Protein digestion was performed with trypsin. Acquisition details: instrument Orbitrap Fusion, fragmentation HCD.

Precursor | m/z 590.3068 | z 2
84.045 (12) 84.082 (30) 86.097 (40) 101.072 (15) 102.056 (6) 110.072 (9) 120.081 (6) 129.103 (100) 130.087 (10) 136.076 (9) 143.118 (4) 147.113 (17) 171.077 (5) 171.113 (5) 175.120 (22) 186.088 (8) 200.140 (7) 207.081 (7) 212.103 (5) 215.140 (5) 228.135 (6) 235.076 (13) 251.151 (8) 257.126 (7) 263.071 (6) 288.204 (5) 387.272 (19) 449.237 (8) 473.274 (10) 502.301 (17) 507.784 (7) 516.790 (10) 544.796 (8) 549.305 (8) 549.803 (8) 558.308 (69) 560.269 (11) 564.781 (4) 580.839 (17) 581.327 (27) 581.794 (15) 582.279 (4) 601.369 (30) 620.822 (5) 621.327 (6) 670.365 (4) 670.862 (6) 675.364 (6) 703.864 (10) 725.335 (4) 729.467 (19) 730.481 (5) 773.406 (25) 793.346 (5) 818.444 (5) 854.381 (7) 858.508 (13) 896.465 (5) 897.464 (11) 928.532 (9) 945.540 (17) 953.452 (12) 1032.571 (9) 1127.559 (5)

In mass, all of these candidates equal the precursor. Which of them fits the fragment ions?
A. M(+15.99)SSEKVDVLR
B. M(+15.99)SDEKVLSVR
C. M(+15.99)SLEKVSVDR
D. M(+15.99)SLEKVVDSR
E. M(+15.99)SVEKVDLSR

Which one? A, M(+15.99)SSEKVDVLR.

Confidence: high
What each peak is:
- Imm-E-H2O, 84.045
- Imm-K-NH3, 84.082
- Imm-L/I, 86.097
- Imm-E, 102.056
- b(2)-CH4SO, 171.077
- y(1), 175.120
- a(2), 207.081
- b(2), 235.076
- y(2), 288.204
- y(3), 387.272
- y(8)²⁺, 473.274
- y(4), 502.301
- y(9)-H2O²⁺, 507.784
- y(9)²⁺, 516.790
- prec-CH4SO²⁺, 558.308
- prec-NH3²⁺, 581.794
- y(5), 601.369
- y(6), 729.467
- b(7), 793.346
- y(7), 858.508
- y(8), 945.540
- y(9), 1032.571